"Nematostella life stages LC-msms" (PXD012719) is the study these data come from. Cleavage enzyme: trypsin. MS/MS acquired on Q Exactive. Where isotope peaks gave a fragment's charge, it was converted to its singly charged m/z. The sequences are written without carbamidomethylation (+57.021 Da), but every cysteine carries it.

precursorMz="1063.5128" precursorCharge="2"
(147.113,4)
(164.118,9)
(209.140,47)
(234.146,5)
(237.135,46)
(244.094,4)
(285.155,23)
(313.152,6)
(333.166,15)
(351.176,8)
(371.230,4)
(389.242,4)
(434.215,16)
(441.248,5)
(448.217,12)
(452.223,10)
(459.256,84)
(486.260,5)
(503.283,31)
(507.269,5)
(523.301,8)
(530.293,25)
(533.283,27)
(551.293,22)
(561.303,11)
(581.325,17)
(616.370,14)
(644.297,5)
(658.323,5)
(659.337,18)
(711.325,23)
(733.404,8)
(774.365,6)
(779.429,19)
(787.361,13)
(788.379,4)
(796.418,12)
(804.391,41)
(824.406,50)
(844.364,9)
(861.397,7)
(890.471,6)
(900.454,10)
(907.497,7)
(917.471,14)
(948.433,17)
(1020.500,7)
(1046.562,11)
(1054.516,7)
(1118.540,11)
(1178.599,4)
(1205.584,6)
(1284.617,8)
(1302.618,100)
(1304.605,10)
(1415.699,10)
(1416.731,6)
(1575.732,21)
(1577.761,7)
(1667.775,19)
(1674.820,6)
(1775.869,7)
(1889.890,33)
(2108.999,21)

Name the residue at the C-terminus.
Lysine [K].

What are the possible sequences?
HVNTVCLPSGLSSDEAPAGSK (99%)

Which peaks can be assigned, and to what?
147.11 (y1), 209.14 (a2), 234.15 (y2), 237.14 (b2), 313.15 (internal PAGS), 333.17 (b3-H2O), 351.18 (b3), 434.22 (b4-H2O), 441.25 (y5-H2O), 452.22 (b4), 459.26 (y5), 523.30 (a5), 530.29 (y6), 533.28 (b5-H2O), 551.29 (b5), 659.34 (y7), 711.33 (b6), 774.37 (y8), 788.38 (y16(2+)), 796.42 (a7), 824.41 (b7), 844.36 (y9-NH3), 861.40 (y9), 948.43 (y10), 1054.52 (prec-H2O(2+)), 1118.54 (y12), 1178.60 (b11), 1284.62 (y14-H2O), 1302.62 (y14), 1415.70 (y15), 1575.73 (y16), 1667.78 (b16), 1674.82 (y17), 1775.87 (y18), 1889.89 (y19)

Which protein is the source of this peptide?
Peptidase S1 domain-containing protein (NEMVEDRAFT_v1g129447, A7SS64), residues 112 to 132.

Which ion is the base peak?
m/z: 1302.618 | Ion: y14 | Description: the last 14 residues (PSGLSSDEAPAGSK), charge 1+

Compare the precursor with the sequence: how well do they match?
Error 0.0 ppm vs. calculated m/z 1063.5128.

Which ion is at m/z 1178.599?
The ion b11 accounts for m/z 1178.599: the first 11 residues (HVNTVCLPSGL), charge 1+.